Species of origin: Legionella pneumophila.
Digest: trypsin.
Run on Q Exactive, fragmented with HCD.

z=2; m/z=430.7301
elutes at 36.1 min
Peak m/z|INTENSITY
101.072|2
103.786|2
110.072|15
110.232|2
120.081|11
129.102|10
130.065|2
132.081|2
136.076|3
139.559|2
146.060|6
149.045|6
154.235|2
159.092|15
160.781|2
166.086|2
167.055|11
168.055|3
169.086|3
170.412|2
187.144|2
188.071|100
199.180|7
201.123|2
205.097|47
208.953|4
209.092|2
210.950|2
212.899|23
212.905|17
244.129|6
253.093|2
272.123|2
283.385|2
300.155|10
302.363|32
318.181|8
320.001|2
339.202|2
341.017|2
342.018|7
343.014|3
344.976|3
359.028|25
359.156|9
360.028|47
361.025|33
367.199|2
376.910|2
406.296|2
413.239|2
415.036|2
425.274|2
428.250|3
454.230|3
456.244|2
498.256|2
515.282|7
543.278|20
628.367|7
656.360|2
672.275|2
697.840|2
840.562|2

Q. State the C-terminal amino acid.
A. Tryptophan, W.

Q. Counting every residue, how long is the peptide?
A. 7 residues long.

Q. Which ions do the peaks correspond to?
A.
205.097 → y1+
543.278 → b5+
159.092 → immonium W
359.156 → b3+
318.181 → y2+
628.367 → a6+
515.282 → a5+
244.129 → b2+
656.360 → b6+

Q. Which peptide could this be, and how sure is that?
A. DKDAILW
Probability: 85%

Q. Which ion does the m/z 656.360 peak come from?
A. The ion at m/z 656.360 is b6+, corresponding to the first 6 residues (DKDAIL), charge 1+.

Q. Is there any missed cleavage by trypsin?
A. Missed after K2; count 1.